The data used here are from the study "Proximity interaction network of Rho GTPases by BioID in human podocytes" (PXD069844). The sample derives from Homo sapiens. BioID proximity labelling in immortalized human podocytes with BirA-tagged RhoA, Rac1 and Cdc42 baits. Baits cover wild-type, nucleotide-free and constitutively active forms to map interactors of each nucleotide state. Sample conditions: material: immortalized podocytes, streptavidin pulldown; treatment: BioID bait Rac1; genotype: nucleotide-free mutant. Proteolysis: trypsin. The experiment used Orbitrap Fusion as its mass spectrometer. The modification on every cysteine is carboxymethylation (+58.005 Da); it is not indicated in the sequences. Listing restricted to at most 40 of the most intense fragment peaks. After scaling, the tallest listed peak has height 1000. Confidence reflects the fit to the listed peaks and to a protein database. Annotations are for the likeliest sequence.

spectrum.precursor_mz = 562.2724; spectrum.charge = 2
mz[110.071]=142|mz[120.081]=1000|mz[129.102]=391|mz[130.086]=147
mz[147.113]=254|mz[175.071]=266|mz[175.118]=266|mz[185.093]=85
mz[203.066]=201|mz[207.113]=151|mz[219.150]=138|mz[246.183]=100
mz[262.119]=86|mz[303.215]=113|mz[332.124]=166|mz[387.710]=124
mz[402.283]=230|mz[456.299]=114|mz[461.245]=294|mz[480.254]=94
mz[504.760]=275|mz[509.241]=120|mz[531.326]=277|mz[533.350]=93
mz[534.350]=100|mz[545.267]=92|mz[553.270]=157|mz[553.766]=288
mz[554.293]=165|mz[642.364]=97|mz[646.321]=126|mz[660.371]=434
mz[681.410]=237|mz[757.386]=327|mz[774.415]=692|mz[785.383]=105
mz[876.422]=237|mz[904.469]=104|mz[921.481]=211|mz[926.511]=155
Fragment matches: 147.113 = y1, 303.215 = y2, 402.283 = y3, 531.326 = y4, 660.371 = y5, 774.415 = y6, 387.710 = y6^2, 921.481 = y7, 461.245 = y7^2, 504.760 = y8^2, 203.066 = b2, 129.102 = y1-H2O, 130.086 = y1-NH3, 642.364 = y5-H2O, 757.386 = y6-NH3, 332.124 = b3-H2O, 175.071 = a2, 553.270 = p-H2O^2, 553.766 = p-NH3^2, 262.119 = int. FN, 120.081 = F immonium
Proposed sequence: DSFNEEVRK
Match confidence: 99%
Mass error: -0.3 ppm
Share of listed intensity explained: 70%
Cleavages seen: 8 of 8